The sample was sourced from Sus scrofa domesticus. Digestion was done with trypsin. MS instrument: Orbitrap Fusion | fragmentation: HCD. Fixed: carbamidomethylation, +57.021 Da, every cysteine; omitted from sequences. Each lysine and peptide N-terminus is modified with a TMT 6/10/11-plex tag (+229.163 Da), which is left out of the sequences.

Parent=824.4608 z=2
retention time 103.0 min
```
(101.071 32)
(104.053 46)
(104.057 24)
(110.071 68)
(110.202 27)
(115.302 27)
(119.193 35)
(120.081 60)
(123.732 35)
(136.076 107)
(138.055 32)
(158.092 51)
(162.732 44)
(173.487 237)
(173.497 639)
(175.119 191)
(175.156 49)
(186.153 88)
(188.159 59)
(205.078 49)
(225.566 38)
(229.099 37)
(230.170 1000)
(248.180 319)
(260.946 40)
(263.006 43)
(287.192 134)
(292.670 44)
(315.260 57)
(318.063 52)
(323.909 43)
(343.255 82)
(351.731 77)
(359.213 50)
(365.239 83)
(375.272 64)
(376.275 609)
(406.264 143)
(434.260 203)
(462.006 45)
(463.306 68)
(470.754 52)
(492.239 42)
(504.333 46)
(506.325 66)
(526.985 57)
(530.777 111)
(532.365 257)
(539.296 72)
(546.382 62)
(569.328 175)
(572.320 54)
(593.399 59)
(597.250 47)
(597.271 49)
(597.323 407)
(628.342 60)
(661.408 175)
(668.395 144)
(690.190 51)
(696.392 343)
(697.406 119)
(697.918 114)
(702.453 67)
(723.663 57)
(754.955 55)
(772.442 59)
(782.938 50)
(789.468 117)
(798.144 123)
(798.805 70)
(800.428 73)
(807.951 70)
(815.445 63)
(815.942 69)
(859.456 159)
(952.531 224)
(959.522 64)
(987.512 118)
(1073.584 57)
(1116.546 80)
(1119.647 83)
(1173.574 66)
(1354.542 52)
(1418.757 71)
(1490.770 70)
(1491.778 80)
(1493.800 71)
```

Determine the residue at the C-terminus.
Lysine (K)

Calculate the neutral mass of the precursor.
That works out to 1646.907 Da: (m/z − 1.00728) × 2.

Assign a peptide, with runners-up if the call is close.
{"GFYVYQEGVK": 0.99}

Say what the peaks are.
m/z 101.071: imm. Q
m/z 120.081: imm. F
m/z 136.076: imm. Y
m/z 230.170: intact tag
m/z 287.192: b1
m/z 376.275: y1
m/z 406.264: a2
m/z 434.260: b2
m/z 532.365: y3
m/z 569.328: a3
m/z 597.323: b3
m/z 661.408: y4
m/z 668.395: a4
m/z 696.392: b4
m/z 772.442: y5-NH3
m/z 789.468: y5
m/z 815.942: p-NH3 2+
m/z 859.456: b5
m/z 952.531: y6
m/z 959.522: a6
m/z 987.512: b6
m/z 1116.546: b7
m/z 1173.574: b8